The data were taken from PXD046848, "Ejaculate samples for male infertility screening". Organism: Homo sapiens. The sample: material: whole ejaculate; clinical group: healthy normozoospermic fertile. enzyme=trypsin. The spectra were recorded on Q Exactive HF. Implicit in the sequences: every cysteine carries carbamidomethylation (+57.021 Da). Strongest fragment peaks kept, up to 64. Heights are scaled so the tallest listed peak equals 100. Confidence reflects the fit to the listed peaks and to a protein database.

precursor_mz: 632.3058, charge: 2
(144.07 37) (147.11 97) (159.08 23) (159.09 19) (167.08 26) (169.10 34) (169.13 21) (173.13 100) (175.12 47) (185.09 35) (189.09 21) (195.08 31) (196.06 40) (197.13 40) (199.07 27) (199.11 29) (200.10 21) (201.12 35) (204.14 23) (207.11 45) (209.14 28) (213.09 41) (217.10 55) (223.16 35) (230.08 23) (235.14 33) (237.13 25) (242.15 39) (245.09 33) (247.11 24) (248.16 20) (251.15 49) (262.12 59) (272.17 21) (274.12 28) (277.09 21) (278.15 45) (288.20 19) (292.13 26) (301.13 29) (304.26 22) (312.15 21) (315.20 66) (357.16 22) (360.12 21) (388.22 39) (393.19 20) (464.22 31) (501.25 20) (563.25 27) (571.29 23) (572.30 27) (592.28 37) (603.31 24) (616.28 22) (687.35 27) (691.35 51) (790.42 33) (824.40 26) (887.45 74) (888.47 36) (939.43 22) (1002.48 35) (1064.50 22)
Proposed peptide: FNDPVVQADMK (99%)
PTMs: none | Molecular formula: C55H86N14O18S | Matched intensity: 26% | Bonds covered: 9 of 10 | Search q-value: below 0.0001 | Protein: Heat shock 70 kDa protein 1-like (HSPA1L, P34931) | Position in protein: 80-90 | Species: Homo sapiens | Order taken from the database: F1-N2
Explained peaks: {"y1": 147.11, "y8": 887.45, "b2": 262.12, "y6": 691.35, "y2": 278.15, "y5": 592.28, "y9": 1002.48, "y7": 790.42, "b2-NH3": 245.09, "y4": 464.22, "b3-NH3": 360.12, "DPV internal": 312.15, "y3": 393.19}